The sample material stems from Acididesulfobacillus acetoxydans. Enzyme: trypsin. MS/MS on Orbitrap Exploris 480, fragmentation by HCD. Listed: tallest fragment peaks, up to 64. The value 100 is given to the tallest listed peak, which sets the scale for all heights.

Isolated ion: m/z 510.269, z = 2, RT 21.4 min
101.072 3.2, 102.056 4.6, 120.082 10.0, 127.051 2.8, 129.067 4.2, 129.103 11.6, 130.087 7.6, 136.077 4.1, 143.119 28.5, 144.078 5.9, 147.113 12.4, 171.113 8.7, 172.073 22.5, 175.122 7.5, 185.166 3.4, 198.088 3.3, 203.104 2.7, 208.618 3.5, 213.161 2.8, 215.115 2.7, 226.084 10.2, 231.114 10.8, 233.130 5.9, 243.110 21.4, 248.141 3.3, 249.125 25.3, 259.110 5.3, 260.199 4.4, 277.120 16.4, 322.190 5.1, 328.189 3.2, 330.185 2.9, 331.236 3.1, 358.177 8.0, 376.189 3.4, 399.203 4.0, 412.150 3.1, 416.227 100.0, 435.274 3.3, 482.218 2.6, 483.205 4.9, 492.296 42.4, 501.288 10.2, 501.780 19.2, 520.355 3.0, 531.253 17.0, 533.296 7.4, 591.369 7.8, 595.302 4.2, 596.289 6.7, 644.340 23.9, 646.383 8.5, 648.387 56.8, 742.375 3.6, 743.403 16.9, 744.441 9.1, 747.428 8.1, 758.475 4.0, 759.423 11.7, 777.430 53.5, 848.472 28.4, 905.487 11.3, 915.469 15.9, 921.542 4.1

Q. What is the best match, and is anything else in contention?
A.
* NGAEGVGLFR | near certain

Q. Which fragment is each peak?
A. 101.072 -> internal GA-CO | 102.056 -> imm E | 120.082 -> imm F | 129.067 -> internal GA | 144.078 -> a2 | 172.073 -> b2 | 175.122 -> y1 | 215.115 -> a3 | 226.084 -> b3-NH3 | 243.110 -> b3 | 322.190 -> y2 | 412.150 -> b5-NH3 | 416.227 -> y8-NH3 2+ | 435.274 -> y3 | 492.296 -> y4 | 591.369 -> y5 | 648.387 -> y6 | 759.423 -> y7-H2O | 777.430 -> y7 | 848.472 -> y8 | 905.487 -> y9
Probably mixed in: GITTISDLAK [z=2] - 147.113 -> y1 | 171.113 -> b2 | 331.236 -> y3 | 533.296 -> y5 | 646.383 -> y6 | 747.428 -> y7